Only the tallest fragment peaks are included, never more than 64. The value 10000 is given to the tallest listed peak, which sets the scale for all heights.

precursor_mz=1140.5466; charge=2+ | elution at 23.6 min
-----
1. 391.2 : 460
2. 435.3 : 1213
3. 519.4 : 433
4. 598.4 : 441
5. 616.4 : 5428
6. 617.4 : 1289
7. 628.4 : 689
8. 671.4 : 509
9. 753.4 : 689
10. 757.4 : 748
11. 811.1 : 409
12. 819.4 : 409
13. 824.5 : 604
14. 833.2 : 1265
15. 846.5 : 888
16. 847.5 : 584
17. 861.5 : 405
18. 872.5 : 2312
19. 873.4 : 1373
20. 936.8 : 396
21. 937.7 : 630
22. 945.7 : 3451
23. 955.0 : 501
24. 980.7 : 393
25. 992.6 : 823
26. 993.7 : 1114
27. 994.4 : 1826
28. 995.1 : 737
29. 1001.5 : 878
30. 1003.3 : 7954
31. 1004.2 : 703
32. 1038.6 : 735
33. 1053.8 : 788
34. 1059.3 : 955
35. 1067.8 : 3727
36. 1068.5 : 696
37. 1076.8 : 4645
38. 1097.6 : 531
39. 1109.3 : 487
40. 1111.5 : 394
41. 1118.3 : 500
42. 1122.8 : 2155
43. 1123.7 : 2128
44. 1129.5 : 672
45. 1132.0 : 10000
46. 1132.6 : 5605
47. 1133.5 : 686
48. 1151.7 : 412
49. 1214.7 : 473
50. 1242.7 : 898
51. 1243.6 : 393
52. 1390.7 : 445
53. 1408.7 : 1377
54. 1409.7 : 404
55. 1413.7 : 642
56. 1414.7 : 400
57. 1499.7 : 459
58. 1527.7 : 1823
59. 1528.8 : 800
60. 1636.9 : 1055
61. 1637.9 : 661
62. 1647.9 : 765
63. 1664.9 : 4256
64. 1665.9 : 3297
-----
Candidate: RGTALEEDEQLGNNHPKDEK
Chance of being right: 0.99
Formula: C93H150N30O37; Error: +0.4 ppm; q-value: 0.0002
Assigned peaks: {"parent-H2O^2": 1132.0, "b18^2": 1003.3, "y5": 616.4, "b15": 1664.9, "b19^2": 1067.8, "b17^2": 945.7, "b15 iso1": 1665.9, "b8": 872.5, "b14": 1527.7, "y12": 1408.7, "b8 iso1": 873.4, "y5 iso1": 617.4, "b15^2": 833.2, "a15": 1636.9, "b11": 1242.7, "b9": 1001.5, "b14 iso1": 1528.8, "b15-NH3": 1647.9, "b7": 757.4, "y9": 1038.6, "b6": 628.4, "y6": 753.4, "b10": 1129.5, "b13": 1413.7, "a11": 1214.7, "y3": 391.2, "a14": 1499.7, "y12-H2O": 1390.7, "y5-H2O": 598.4, "y4": 519.4, "y10": 1151.7, "y12 iso1": 1409.7, "b13 iso1": 1414.7, "b10-H2O": 1111.5, "b11 iso1": 1243.6}

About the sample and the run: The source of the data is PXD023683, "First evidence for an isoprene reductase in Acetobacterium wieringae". Conditions of this sample: organism: enrichment culture (Acetobacterium wieringae and Comamonas sp.); material: cells; medium: H2/bicarbonate minimal medium; treatment: no isoprene; time: 10 days. Digestion protease: trypsin. Peptides were fragmented with HCD and the spectra were recorded on Orbitrap Fusion Lumos. MS2 resolution: low (0.5 m/z tolerance).